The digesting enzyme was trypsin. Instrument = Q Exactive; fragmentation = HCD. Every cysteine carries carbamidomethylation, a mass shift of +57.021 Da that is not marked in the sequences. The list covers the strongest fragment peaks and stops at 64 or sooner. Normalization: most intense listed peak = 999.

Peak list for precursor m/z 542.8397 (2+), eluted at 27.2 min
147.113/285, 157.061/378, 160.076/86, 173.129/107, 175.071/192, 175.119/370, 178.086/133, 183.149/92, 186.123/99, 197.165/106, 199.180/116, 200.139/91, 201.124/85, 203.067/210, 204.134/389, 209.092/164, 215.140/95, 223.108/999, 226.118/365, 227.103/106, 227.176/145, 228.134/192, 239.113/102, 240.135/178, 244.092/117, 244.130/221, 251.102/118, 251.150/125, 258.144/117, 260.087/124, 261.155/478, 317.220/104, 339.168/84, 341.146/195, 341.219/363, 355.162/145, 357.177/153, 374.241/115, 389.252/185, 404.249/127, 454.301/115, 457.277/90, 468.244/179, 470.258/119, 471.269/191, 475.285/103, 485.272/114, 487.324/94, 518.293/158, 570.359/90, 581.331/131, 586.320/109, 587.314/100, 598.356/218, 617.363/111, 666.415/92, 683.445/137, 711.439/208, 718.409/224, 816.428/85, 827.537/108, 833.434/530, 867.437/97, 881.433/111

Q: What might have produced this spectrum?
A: KENLLLINK [0.99]

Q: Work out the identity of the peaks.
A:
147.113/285 y1, 157.061/378 none, 160.076/86 none, 173.129/107 none, 175.071/192 none, 175.119/370 none, 178.086/133 none, 183.149/92 none, 186.123/99 none, 197.165/106 none, 199.180/116 none, 200.139/91 none, 201.124/85 none, 203.067/210 none, 204.134/389 none, 209.092/164 none, 215.140/95 none, 223.108/999 none, 226.118/365 none, 227.103/106 none, 227.176/145 none, 228.134/192 none, 239.113/102 none, 240.135/178 b2-18, 244.092/117 none, 244.130/221 y2-17, 251.102/118 none, 251.150/125 none, 258.144/117 b2, 260.087/124 none, 261.155/478 y2, 317.220/104 none, 339.168/84 internal ENL-18, 341.146/195 none, 341.219/363 internal NLL, 355.162/145 b3-17, 357.177/153 internal ENL, 374.241/115 y3, 389.252/185 none, 404.249/127 b7-17(2+), 454.301/115 internal NLLL, 457.277/90 a4, 468.244/179 b4-17, 470.258/119 internal ENLL, 471.269/191 none, 475.285/103 none, 485.272/114 b4, 487.324/94 y4, 518.293/158 none, 570.359/90 a5, 581.331/131 b5-17, 586.320/109 none, 587.314/100 none, 598.356/218 b5, 617.363/111 none, 666.415/92 none, 683.445/137 a6, 711.439/208 b6, 718.409/224 none, 816.428/85 none, 827.537/108 y7, 833.434/530 none, 867.437/97 none, 881.433/111 none